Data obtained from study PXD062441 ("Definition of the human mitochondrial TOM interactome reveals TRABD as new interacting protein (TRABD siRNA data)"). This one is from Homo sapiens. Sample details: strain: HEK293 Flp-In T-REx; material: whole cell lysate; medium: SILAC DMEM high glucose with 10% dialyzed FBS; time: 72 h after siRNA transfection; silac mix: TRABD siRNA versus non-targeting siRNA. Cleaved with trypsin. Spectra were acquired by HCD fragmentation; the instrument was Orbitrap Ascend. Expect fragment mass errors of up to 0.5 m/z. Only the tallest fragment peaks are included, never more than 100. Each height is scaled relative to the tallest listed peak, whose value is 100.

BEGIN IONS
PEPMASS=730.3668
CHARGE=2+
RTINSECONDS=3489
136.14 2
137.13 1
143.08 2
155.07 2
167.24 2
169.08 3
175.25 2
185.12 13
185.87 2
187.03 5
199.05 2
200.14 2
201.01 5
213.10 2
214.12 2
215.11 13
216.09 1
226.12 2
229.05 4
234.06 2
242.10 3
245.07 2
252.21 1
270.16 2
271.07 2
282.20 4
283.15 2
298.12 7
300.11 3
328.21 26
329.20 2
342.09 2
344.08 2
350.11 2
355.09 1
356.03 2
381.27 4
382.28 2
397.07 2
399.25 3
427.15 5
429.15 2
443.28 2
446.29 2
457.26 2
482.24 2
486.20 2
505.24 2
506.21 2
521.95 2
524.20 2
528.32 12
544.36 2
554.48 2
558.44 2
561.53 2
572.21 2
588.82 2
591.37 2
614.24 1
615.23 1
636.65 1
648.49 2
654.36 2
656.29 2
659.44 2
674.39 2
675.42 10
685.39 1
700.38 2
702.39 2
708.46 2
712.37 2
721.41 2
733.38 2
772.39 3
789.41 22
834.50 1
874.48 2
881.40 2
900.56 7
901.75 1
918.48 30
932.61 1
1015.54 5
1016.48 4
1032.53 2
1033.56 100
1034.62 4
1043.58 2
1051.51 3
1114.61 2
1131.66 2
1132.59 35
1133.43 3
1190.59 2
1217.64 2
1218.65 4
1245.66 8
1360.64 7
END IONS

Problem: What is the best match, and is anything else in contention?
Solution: VDLVDENFTELR[Label:13C(6)15N(4)] (near certain)

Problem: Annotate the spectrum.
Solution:
- 185.12: y1
- 187.03: a2
- 215.11: b2
- 298.12: y2
- 300.11: a3
- 328.21: b3
- 399.25: a4
- 528.32: y4
- 675.42: y5
- 721.41: p-H2O²⁺
- 772.39: y6-NH3
- 789.41: y6
- 900.56: y7-H2O
- 901.75: y7-H2O 13C
- 918.48: y7
- 1033.56: y8
- 1034.62: y8 13C
- 1132.59: y9
- 1133.43: y9 13C
- 1245.66: y10
- 1360.64: y11

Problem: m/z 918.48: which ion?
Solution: For m/z 918.48, the assignment is y7: the last 7 residues (ENFTELR), charge 1+.